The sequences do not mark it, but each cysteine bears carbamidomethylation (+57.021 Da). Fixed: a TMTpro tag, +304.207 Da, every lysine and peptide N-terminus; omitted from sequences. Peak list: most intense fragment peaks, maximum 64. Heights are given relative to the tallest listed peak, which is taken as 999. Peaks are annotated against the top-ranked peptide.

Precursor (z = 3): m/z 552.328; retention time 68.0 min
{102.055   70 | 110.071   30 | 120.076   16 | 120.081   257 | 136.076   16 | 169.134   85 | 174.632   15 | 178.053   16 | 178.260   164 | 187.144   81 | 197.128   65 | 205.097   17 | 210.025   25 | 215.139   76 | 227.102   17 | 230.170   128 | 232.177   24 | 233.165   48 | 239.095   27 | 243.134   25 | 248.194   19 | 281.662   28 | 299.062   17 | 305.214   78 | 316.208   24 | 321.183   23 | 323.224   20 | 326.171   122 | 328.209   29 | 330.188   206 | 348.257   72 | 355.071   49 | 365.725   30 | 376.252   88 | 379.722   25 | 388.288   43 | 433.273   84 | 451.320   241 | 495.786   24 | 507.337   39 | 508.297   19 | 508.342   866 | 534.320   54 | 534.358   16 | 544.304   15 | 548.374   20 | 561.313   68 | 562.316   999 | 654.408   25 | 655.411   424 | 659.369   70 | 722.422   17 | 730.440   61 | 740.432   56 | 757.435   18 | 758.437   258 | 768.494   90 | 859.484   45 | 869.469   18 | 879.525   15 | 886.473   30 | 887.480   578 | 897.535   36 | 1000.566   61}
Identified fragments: {"451.320": "y1", "508.342": "y2", "655.411": "y3", "328.209": "y3^2", "768.494": "y4", "897.535": "y5", "376.252": "b1", "433.273": "b2", "562.316": "b3", "659.369": "b4", "758.437": "b5", "887.480": "b6", "1000.566": "b7", "879.525": "y5-H2O", "544.304": "b3-H2O", "740.432": "b5-H2O", "869.469": "b6-H2O", "348.257": "a1", "534.320": "a3", "730.440": "a5", "859.484": "a6", "169.134": "int. PV-CO", "197.128": "int. PV", "205.097": "int. FG", "215.139": "int. EL-CO", "227.102": "int. EP", "243.134": "int. EL", "326.171": "int. EPV", "102.055": "Imm-E", "120.081": "Imm-F", "305.214": "tag ion"}
Call: AGEPVELFGK, 99%
Modified residues: only the fixed ones
Calculated mass: 1653.9587 Da
Matched intensity: 79%
Backbone bonds with an ion: 9 of 9

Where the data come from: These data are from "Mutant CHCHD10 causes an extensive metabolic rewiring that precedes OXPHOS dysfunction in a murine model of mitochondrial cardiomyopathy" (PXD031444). The biological material was derived from Mus musculus. Conditions of this sample: material: heart. Cleaved with trypsin. Mass spectrometer: Orbitrap Fusion Lumos. Fragmentation method: HCD.